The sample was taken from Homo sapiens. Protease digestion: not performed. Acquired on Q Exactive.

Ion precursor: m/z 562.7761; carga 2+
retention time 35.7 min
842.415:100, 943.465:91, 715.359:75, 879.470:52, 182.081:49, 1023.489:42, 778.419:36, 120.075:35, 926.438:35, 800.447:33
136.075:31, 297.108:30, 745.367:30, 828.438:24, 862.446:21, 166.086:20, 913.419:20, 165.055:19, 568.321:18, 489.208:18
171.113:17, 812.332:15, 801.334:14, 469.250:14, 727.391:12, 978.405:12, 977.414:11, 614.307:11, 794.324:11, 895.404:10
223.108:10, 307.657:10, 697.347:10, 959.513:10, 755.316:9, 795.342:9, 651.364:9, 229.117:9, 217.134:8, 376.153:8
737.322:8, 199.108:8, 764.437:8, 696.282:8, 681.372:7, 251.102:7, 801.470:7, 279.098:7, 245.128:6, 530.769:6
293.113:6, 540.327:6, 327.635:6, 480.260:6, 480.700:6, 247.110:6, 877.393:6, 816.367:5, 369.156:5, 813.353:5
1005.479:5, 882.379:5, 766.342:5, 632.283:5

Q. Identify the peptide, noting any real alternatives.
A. TPNRVM[+15.9949]LDY [99%]

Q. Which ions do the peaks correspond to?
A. [(943.47, "b8+"), (715.36, "b6+"), (879.47, "b8-CH4SO+"), (182.08, "y1+"), (1023.49, "y8+"), (926.44, "y7+"), (800.45, "a7+"), (136.08, "Y immonium"), (297.11, "y2+"), (828.44, "b7+"), (862.45, "y7-CH4SO+"), (568.32, "b5+"), (171.11, "a2+"), (469.25, "b4+"), (727.39, "int. PNRVM[+15.9949]L"), (614.31, "int. PNRVM[+15.9949]"), (697.35, "b6-H2O+"), (376.15, "int. M[+15.9949]LD"), (199.11, "b2+"), (764.44, "b7-CH4SO+"), (279.10, "y2-H2O+"), (540.33, "a5+"), (1005.48, "y8-H2O+")]

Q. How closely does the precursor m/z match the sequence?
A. Computed m/z 562.7739, giving +4.0 ppm error.

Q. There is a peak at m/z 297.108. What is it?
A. m/z 297.108 = y2+; the last 2 residues (DY), charge 1+.

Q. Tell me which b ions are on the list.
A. b2, b4, b5, b6, b7 and b8.

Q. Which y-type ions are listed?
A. y1, y2, y7 and y8.